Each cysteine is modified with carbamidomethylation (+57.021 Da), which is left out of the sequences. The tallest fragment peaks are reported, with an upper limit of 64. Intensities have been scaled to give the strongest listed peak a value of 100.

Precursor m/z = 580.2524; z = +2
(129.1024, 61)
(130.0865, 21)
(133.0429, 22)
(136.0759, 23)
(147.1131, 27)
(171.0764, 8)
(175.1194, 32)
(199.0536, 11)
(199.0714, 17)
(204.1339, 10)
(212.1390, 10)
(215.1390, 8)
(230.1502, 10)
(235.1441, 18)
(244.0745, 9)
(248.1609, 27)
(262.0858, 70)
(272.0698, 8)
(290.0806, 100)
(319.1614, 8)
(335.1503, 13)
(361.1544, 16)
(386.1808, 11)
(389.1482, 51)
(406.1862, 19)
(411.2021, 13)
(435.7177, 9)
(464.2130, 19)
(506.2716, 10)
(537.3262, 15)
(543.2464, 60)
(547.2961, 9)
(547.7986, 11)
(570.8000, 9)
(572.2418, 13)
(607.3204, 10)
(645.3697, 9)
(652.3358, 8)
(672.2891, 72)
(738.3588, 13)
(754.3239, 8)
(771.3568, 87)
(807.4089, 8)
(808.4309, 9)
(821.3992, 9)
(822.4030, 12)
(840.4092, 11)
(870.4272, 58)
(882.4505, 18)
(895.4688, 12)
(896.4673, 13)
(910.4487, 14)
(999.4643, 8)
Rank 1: CEVVEHACR (confident)
PTMs: only the fixed ones
Formula: C45H74N16O16S2
Precursor mass error: -0.7 ppm
Bonds covered: 8 of 8
Organism: Homo sapiens
Residues whose order the peaks leave open: none
Matched peaks: 133.0429 a1, 175.1194 y1, 262.0858 a2, 272.0698 b2-H2O, 290.0806 b2, 335.1503 y2, 361.1544 a3, 386.1808 y6(2+), 389.1482 b3, 406.1862 y3, 435.7177 y7(2+), 543.2464 y4, 672.2891 y5, 754.3239 b6, 771.3568 y6, 870.4272 y7, 999.4643 y8

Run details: Source organism: Homo sapiens. Recorded for this sample: clinical group: histologically normal; time: adult; material: CD4+ T cells; extract: basic reversed-phase peptide fractionation; method: basic reversed-phase fractionation, LTQ Orbitrap Elite; fraction: 16. Ion dissociation was performed by HCD.